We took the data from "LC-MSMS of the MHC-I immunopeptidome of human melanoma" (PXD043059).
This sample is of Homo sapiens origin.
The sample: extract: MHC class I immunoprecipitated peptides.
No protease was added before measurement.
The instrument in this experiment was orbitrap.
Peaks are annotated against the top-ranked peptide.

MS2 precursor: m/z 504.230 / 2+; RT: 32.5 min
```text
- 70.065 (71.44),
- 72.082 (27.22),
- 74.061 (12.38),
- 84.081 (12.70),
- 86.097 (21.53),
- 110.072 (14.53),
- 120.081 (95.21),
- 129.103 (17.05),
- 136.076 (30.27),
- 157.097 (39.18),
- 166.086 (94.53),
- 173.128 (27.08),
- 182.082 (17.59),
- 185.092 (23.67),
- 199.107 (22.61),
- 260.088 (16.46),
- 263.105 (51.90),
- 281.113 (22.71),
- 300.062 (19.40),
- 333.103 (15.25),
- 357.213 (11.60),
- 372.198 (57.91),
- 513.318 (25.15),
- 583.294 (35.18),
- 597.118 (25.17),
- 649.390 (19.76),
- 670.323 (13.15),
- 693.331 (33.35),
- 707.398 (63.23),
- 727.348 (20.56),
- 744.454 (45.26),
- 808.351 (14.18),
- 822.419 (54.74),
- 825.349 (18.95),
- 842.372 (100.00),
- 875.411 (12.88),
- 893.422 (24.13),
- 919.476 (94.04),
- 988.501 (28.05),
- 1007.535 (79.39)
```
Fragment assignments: b8+ = 842.372 | immonium F = 120.081 | y1+ = 166.086 | immonium P = 70.065 | b3+ = 372.198 | y2-H2O+ = 263.105 | b5+ = 583.294 | y2+ = 281.113 | b7+ = 727.348 | b8-NH3+ = 825.349 | internal SGD = 260.088 | b6+ = 670.323 | immonium T = 74.061
Best match: RTNPNSGDF - 0.99
Mods: none; Explained intensity: 43%; Bonds covered: 5 of 8; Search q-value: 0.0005; Neutral mass: 1006.445 Da; Stretches of unproven order: R1-N3, P4-N5